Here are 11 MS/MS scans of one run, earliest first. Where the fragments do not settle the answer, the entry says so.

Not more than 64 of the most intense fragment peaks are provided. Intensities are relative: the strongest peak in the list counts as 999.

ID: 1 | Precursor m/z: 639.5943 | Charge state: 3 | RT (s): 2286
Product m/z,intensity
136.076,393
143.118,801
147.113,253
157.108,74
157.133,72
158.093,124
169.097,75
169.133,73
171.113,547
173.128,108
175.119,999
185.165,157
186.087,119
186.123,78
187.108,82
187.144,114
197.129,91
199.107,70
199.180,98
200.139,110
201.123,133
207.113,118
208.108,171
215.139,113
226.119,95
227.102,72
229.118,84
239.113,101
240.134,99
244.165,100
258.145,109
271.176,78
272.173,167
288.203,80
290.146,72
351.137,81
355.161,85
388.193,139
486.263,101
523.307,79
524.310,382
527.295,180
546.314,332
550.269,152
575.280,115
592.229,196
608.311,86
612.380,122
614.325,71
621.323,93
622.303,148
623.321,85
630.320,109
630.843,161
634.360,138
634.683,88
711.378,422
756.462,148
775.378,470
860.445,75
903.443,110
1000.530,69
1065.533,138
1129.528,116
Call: none found

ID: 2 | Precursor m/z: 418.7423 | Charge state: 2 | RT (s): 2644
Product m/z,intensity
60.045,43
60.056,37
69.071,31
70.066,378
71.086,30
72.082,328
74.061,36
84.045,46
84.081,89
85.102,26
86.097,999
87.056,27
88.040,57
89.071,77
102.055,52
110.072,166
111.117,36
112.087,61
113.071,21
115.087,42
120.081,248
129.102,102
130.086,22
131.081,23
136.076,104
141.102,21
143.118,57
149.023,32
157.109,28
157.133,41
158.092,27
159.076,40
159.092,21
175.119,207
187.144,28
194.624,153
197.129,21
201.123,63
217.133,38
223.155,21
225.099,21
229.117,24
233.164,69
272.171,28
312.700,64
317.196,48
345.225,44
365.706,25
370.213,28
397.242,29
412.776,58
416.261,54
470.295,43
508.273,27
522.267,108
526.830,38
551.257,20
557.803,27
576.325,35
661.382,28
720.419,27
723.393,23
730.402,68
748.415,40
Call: unidentified

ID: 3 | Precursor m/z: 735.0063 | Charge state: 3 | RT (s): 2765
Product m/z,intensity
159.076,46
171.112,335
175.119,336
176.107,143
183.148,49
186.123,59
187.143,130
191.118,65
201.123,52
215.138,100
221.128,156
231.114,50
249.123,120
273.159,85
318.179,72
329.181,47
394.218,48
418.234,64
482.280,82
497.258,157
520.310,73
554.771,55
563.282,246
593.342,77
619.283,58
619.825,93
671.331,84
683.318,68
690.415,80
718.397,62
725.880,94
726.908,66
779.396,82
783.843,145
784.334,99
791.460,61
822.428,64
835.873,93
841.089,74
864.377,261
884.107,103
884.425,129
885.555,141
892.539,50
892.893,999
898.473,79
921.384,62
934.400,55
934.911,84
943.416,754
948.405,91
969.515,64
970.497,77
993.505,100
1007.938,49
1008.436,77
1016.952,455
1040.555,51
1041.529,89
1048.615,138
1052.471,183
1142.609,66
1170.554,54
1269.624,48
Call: unassigned

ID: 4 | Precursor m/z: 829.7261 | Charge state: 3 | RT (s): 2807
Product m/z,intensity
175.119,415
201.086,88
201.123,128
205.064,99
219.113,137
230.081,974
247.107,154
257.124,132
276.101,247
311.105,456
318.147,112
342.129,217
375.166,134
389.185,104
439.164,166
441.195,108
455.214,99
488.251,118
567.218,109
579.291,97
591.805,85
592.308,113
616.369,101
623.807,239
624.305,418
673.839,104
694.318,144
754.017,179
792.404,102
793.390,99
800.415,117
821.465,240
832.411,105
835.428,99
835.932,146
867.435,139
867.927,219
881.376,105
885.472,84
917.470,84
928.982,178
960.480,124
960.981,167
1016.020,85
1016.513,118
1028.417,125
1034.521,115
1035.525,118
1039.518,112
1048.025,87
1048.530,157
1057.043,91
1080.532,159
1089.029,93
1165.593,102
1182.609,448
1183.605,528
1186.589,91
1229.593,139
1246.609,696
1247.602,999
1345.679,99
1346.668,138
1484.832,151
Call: no peptide assigned

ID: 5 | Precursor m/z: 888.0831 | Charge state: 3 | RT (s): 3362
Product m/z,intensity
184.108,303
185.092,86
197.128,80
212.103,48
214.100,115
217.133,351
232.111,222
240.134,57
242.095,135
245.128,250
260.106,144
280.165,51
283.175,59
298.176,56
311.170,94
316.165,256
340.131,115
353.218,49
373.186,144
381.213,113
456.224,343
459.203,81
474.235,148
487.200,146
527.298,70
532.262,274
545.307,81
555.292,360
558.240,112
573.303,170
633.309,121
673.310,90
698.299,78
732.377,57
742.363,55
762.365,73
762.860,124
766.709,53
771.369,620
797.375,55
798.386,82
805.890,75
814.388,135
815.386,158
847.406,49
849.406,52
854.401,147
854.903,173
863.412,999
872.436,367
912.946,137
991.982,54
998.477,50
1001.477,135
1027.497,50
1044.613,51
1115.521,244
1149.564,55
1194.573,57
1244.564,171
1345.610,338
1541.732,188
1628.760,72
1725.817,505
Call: none found

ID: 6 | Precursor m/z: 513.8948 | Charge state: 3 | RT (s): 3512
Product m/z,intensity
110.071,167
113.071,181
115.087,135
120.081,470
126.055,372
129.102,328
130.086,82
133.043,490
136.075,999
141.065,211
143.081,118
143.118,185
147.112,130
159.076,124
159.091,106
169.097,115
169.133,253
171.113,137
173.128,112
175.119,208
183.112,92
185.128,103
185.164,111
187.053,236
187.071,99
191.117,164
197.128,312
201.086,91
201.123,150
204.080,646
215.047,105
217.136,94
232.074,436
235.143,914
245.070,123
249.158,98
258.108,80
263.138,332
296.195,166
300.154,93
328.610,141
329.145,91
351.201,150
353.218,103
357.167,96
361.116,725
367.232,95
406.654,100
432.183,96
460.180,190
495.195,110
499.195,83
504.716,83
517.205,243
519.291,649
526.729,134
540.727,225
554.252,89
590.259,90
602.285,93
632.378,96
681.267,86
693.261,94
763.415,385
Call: no reliable match

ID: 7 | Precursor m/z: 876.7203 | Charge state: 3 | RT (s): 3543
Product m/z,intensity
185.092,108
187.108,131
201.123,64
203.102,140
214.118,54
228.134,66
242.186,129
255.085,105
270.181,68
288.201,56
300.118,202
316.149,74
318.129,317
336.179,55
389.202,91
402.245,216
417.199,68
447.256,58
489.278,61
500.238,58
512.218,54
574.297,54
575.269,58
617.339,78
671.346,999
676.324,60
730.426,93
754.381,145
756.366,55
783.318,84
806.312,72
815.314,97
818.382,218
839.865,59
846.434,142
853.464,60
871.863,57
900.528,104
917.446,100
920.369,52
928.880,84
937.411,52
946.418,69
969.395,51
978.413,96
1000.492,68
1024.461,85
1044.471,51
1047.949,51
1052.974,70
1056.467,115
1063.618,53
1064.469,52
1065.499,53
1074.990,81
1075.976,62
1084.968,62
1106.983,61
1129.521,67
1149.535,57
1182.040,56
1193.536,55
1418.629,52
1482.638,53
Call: unassigned

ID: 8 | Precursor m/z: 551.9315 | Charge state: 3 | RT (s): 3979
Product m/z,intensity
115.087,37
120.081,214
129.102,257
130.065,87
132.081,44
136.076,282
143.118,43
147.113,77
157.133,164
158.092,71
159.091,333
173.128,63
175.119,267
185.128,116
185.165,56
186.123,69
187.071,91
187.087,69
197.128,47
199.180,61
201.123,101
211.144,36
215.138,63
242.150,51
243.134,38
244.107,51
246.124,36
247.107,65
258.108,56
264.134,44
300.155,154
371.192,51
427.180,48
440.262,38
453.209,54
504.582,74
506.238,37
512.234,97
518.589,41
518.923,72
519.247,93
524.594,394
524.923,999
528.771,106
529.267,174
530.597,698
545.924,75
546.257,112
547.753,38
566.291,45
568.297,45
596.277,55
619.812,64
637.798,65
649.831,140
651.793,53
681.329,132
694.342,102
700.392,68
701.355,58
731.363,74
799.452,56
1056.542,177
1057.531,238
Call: no peptide assigned

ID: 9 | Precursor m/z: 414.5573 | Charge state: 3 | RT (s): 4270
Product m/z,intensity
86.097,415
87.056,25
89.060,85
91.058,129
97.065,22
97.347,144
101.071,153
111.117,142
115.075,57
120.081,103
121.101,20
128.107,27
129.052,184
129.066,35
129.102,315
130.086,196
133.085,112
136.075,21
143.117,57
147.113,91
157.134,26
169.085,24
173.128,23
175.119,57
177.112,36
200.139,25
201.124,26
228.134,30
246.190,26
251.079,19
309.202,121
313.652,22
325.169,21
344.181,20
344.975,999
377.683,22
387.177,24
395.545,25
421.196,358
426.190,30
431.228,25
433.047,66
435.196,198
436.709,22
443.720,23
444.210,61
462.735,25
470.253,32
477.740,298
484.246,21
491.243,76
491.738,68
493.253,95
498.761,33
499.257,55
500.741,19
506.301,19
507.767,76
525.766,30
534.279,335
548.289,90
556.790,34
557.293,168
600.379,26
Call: no confident match

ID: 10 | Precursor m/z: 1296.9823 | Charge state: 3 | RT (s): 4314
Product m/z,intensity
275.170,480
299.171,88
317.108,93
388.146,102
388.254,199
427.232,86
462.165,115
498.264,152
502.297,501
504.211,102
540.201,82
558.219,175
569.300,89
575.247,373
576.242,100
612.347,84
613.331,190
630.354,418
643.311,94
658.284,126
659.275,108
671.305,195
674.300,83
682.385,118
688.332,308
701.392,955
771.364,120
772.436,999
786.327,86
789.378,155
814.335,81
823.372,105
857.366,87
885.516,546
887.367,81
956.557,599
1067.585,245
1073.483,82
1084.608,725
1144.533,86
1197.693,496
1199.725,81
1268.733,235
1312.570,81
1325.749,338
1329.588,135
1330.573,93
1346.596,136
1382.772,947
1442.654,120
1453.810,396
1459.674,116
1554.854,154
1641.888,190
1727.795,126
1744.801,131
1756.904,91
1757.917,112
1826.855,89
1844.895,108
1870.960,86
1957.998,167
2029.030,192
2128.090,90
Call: no peptide assigned

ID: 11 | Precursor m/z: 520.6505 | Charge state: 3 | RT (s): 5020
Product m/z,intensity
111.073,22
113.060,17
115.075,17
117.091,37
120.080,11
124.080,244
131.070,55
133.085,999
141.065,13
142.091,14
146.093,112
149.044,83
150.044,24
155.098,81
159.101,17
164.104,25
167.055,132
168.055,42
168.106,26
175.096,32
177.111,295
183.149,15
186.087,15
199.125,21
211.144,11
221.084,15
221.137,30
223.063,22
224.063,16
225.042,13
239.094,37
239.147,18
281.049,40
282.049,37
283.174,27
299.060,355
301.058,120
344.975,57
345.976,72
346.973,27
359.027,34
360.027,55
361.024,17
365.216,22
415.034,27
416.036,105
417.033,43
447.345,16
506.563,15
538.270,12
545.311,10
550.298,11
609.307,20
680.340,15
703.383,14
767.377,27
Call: no confident match

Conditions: Sample organism: Moorella thermoacetica ATCC 39073. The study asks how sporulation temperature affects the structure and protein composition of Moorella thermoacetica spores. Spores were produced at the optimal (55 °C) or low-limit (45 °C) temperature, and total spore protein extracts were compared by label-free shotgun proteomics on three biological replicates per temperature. Recorded for this sample: strain: ATCC 39073; material: spores; treatment: sporulation at 55 °C; medium: meat liver agar; extract: total spore protein extract. The protein sample was treated with trypsin for digestion. These are HCD spectra acquired on Exactive Plus.